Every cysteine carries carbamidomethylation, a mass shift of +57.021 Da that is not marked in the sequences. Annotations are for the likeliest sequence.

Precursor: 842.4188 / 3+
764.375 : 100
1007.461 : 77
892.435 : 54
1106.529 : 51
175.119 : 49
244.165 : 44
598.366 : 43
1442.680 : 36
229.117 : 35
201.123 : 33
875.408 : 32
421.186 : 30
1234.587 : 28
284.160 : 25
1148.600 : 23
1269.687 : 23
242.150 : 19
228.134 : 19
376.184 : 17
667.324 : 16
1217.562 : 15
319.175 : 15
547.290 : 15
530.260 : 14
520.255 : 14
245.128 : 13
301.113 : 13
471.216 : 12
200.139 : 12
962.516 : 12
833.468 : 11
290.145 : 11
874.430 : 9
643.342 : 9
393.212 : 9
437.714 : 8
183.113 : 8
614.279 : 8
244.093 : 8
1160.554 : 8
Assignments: 175.12 y1+, 200.14 internal-QV-CO, 201.12 a2+, 228.13 internal-QV, 229.12 b2+, 242.15 internal-LQ, 244.09 internal-DQ, 245.13 internal-PF, 290.15 y2+, 319.18 internal-FK[Carbamyl], 376.18 b3+, 421.19 y3+, 437.71 y7-H2O++, 471.22 internal-QVDQ, 520.26 y4+, 530.26 b4-NH3+, 547.29 b4+, 643.34 b5-NH3+, 667.32 y5+, 764.38 y6+, 874.43 y7-H2O+, 875.41 y7-NH3+, 892.44 y7+, 1007.46 y8+, 1106.53 y9+, 1160.55 b11-H2O+, 1217.56 y10-NH3+, 1234.59 y10+
Interpretation: DLFK[Carbamyl]LDTGSGTLQVDQPFVMDR
Confidence in the match: good, 90%
Formula: C110H173N29O37S
Monoisotopic mass: 2524.2268 Da
Error: +3.1 ppm
Backbone bonds with an ion: 13 of 21
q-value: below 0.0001
Precursor neutral mass: 2524.235 Da

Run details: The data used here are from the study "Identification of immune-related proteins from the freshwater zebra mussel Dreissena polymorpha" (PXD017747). Derived from Dreissena polymorpha. Enzyme: trypsin. Spectra from Q Exactive HF.